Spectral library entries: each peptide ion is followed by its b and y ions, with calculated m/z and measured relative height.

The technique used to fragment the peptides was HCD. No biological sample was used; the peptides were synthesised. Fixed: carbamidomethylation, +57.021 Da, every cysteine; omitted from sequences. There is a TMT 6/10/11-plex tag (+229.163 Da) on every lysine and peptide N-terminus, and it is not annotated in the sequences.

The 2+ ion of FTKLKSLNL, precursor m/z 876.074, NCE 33
#1 377.2386, 20 = b1+
#2 478.2863, 9 = b2+
#3 653.4467, 46 = b5++
#4 687.9579, 19 = y8++
#5 696.9627, 49 = b6++
#6 753.5048, 71 = b7++
#7 803.5188, 16 = y5+
#8 810.5262, 100 = b8++
#9 835.5442, 17 = b3+
#10 916.6029, 13 = y6+
#11 948.6282, 13 = b4+
#12 1273.8608, 5 = y7+
#13 1374.9084, 11 = y8+

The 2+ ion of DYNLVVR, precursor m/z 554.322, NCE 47
#1 175.1190, 79 = y1+
#2 274.1874, 10 = y2+
#3 345.1971, 34 = b1+
#4 373.2558, 6 = y3+
#5 486.3398, 5 = y4+
#6 508.2605, 31 = b2+
#7 600.3828, 3 = y5+
#8 622.3034, 100 = b3+
#9 735.3875, 28 = b4+
#10 763.4461, 21 = y6+
#11 834.4559, 4 = b5+

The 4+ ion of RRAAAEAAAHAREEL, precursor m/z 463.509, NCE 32
#1 132.1019, 7 = y1+
#2 271.6898, 3 = b2++
#3 295.5136, 3 = b6+++
#4 319.1927, 6 = b7+++
#5 342.8717, 5 = b8+++
#6 366.5508, 3 = b9+++
#7 377.6957, 46 = y6++
#8 378.2455, 1 = b5++
#9 412.2371, 13 = b10+++
#10 413.2143, 9 = y7++
#11 435.9161, 3 = b11+++
#12 442.7668, 16 = b6++
#13 448.7329, 2 = y8++
#14 478.2854, 28 = b7++
#15 484.2514, 6 = y9++
#16 487.9498, 2 = b12+++
#17 489.2551, 1 = y14+++
#18 513.8040, 60 = b8++
#19 530.9640, 4 = b13+++
#20 546.2882, 9 = y4+
#21 549.3225, 100 = b9++
#22 573.9782, 27 = b14+++
#23 617.3253, 60 = y5+
#24 617.8519, 2 = b10++
#25 619.8098, 1 = y12++
#26 655.3284, 1 = y13++
#27 754.3842, 20 = y6+
#28 825.4213, 5 = y7+

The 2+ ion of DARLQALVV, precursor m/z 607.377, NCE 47
#1 118.0863, 10 = y1+
#2 217.1547, 21 = y2+
#3 343.2133, 13 = b4++
#4 345.1971, 58 = b1+
#5 407.2426, 100 = b5++
#6 416.2343, 29 = b2+
#7 442.7612, 58 = b6++
#8 499.3032, 27 = b7++
#9 572.3354, 8 = b3+
#10 685.4194, 29 = b4+
#11 813.4780, 19 = b5+
#12 869.5567, 55 = y8+
#13 884.5151, 15 = b6+
#14 997.5992, 3 = b7+

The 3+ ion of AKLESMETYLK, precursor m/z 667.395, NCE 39
#1 301.2073, 14 = b1+
#2 329.7362, 18 = b2++
#3 376.2757, 100 = y1+
#4 386.2783, 11 = b3++
#5 450.7996, 65 = b4++
#6 489.3598, 65 = y2+
#7 494.3156, 63 = b5++
#8 559.8358, 38 = b6++
#9 624.3571, 82 = b7++
#10 652.4232, 38 = y3+
#11 658.4652, 5 = b2+
#12 674.8810, 63 = b8++
#13 753.4708, 39 = y4+
#14 756.4127, 16 = b9++
#15 812.9547, 4 = b10++
#16 850.4889, 8 = y10++
#17 882.5134, 19 = y5+
#18 900.5919, 5 = b4+
#19 987.6239, 6 = b5+
#20 1013.5539, 7 = y6+
#21 1100.5859, 12 = y7+
#22 1118.6644, 5 = b6+
#23 1229.6285, 4 = y8+
#24 1247.7070, 6 = b7+
#25 1348.7546, 4 = b8+

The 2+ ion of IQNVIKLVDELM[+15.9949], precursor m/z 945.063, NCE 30
#1 166.0532, 3 = y1+
#2 279.1373, 5 = y2+
#3 343.2543, 18 = b1+
#4 408.1799, 1 = y3+
#5 471.3128, 7 = b2+
#6 523.2068, 2 = y4+
#7 577.8867, 13 = b6++
#8 585.3558, 5 = b3+
#9 622.2753, 1 = y5+
#10 634.4288, 17 = b7++
#11 683.9630, 37 = b8++
#12 735.3593, 1 = y6+
#13 741.4764, 100 = b9++
#14 797.5082, 8 = b5+
#15 805.9977, 65 = b10++
#16 862.5397, 70 = b11++
#17 1092.6172, 4 = y7+
#18 1154.7661, 3 = b6+
#19 1205.7013, 2 = y8+
#20 1267.8502, 3 = b7+
#21 1481.9456, 2 = b9+
#22 1546.8712, 2 = y11+
#23 1610.9882, 1 = b10+

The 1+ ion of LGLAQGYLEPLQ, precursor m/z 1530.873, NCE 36
#1 147.0764, 15 = y1+
#2 260.1605, 16 = y2+
#3 343.2543, 42 = b1+
#4 357.2133, 15 = y3+
#5 400.2757, 73 = b2+
#6 513.3598, 89 = b3+
#7 584.3969, 79 = b4+
#8 712.4555, 64 = b5+
#9 769.4769, 85 = b6+
#10 932.5403, 100 = b7+
#11 1045.6244, 40 = b8+
#12 1174.6670, 32 = b9+
#13 1271.7197, 5 = b10+

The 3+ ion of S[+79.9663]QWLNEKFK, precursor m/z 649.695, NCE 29
#1 376.2757, 56 = y1+
#2 397.1686, 83 = b1+
#3 440.8047, 87 = y3++
#4 505.3260, 48 = y4++
#5 523.3442, 41 = y2+
#6 525.2272, 8 = b2+
#7 562.3474, 93 = y5++
#8 618.8895, 100 = y6++
#9 711.3065, 18 = b3+
#10 711.9291, 69 = y7++
#11 712.8706, 20 = b7++
#12 775.9584, 97 = y8++
#13 786.4048, 16 = b8++
#14 824.3905, 16 = b4+
#15 1067.4761, 7 = b6+